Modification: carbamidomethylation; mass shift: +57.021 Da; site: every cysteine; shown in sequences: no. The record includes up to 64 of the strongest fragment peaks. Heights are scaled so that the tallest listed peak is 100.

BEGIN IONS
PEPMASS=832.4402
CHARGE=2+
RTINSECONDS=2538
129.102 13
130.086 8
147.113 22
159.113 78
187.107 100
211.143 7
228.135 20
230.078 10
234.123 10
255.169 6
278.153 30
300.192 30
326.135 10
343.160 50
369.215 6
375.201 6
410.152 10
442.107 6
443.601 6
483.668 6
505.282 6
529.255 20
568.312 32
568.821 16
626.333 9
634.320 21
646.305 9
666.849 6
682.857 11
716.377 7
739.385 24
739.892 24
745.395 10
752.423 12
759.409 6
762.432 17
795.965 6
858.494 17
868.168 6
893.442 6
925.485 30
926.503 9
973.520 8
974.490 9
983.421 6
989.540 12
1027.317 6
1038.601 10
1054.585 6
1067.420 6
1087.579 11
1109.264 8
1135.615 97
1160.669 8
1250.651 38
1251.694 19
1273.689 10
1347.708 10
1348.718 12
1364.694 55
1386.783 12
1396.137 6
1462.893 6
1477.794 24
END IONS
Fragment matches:
129.102	y1-H2O
130.086	y1-NH3
147.113	y1
159.113	a2
187.107	b2
211.143	PI internal
228.135	IN internal
230.078	ND internal
278.153	y2
300.192	b3
343.160	IND internal
505.282	y4
529.255	b5
568.312	y9++
634.320	y5
682.857	y11++
739.385	b7
745.395	y6-NH3
762.432	y6
925.485	y7
1135.615	y9
1250.651	y10
1364.694	y11
1477.794	y12
Assignment: SVINDPIYKENIMK, near certain, 99%
Molecular formula: C74H122N18O23S | Monoisotopic mass: 1662.8651 Da | Precursor mass error: +0.5 ppm | Explained intensity: 68% | Protein: UDP-glucuronosyltransferase 2B17 (UGT2B17, O75795) | Precursor neutral mass: 1662.866 Da

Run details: The biological material was derived from Homo sapiens. The sample was digested using trypsin. Dissociation method: HCD.